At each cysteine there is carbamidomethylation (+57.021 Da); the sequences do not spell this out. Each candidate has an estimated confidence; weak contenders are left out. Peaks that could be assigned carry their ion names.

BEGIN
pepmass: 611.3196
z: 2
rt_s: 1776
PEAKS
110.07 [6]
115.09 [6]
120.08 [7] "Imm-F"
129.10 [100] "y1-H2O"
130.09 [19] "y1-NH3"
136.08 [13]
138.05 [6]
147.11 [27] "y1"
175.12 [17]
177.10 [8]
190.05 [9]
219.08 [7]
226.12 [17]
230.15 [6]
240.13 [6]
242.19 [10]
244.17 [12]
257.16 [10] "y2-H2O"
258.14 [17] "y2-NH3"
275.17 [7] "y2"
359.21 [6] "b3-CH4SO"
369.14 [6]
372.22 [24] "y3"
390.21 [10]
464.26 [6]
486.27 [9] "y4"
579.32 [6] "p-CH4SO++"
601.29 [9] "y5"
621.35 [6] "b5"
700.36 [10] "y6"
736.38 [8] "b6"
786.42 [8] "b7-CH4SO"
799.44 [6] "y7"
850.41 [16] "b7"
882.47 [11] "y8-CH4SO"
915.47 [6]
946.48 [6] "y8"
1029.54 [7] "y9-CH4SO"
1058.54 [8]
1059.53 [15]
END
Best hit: KFM(ox)VVDNPQK (confidence 99%)
Mods: oxidation on M3 | Formula: C54H88N14O16S | Theoretical neutral mass: 1220.6223 Da | Precursor mass error: +1.9 ppm | Intensity explained: 65% | Backbone bonds with an ion: 8 of 9 | Taxon: Homo sapiens | Measured neutral mass: 1220.625 Da

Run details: organism=Homo sapiens. Sample conditions: clinical group: histologically normal; time: adult; material: CD8+ T cells; extract: SDS-PAGE gel protein fractionation; method: gel fractionation, LTQ Orbitrap Elite; fraction: 19. Proteins were digested with trypsin. Fragmentation | HCD.